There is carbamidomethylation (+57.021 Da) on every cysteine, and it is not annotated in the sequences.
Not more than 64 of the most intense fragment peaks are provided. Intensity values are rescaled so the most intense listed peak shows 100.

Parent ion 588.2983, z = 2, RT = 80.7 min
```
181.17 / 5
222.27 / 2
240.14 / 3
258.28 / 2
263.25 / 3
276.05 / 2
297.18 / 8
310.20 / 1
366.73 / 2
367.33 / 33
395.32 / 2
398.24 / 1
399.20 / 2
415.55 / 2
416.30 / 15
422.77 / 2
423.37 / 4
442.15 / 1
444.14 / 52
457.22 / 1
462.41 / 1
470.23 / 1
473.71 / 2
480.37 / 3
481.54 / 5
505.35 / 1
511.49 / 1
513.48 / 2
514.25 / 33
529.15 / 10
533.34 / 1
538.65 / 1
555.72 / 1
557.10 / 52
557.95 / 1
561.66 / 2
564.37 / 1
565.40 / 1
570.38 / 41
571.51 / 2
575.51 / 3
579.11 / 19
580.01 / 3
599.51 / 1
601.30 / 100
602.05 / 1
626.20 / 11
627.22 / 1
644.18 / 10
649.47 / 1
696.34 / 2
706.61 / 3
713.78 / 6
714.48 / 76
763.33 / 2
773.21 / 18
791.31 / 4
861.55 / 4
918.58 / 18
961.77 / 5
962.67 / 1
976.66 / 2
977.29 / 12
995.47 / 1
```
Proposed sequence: EQGFLSFWR[+6.0201]
Confidence in the match: 99%
Monoisotopic mass: 1174.5867 Da; Cleavages seen: 7 of 8; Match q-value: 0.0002; Source protein: ADP/ATP translocase 1 (Slc25a4, P48962); Location: 64-72
What each peak is:
```
181.17 / 5 = y1+
222.27 / 2 = none
240.14 / 3 = b2-H2O+
258.28 / 2 = none
263.25 / 3 = none
276.05 / 2 = none
297.18 / 8 = b3-H2O+
310.20 / 1 = none
366.73 / 2 = none
367.33 / 33 = y2+
395.32 / 2 = none
398.24 / 1 = none
399.20 / 2 = none
415.55 / 2 = none
416.30 / 15 = none
422.77 / 2 = none
423.37 / 4 = none
442.15 / 1 = none
444.14 / 52 = none
457.22 / 1 = none
462.41 / 1 = none
470.23 / 1 = none
473.71 / 2 = none
480.37 / 3 = none
481.54 / 5 = none
505.35 / 1 = none
511.49 / 1 = none
513.48 / 2 = none
514.25 / 33 = y3+
529.15 / 10 = none
533.34 / 1 = none
538.65 / 1 = none
555.72 / 1 = none
557.10 / 52 = none
557.95 / 1 = none
561.66 / 2 = none
564.37 / 1 = none
565.40 / 1 = none
570.38 / 41 = none
571.51 / 2 = none
575.51 / 3 = b5+
579.11 / 19 = p-H2O++
580.01 / 3 = none
599.51 / 1 = none
601.30 / 100 = y4+
602.05 / 1 = none
626.20 / 11 = none
627.22 / 1 = none
644.18 / 10 = none
649.47 / 1 = none
696.34 / 2 = none
706.61 / 3 = none
713.78 / 6 = none
714.48 / 76 = y5+
763.33 / 2 = none
773.21 / 18 = none
791.31 / 4 = b7-H2O+
861.55 / 4 = y6+
918.58 / 18 = y7+
961.77 / 5 = none
962.67 / 1 = none
976.66 / 2 = none
977.29 / 12 = none
995.47 / 1 = none
```

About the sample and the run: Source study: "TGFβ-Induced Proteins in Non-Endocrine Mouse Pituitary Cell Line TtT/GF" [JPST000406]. Taxon: Mus musculus. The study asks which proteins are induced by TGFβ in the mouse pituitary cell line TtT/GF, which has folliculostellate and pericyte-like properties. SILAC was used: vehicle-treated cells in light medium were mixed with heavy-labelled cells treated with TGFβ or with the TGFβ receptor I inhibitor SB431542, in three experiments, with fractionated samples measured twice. The sample: strain: TtT/GF; material: cultured cells; silac mix: vehicle (light) and TGFβ (heavy); fraction: fraction 10. Cleavage enzyme: trypsin. The instrument was LTQ Orbitrap. The fragment scans are low resolution (about ±0.5 m/z).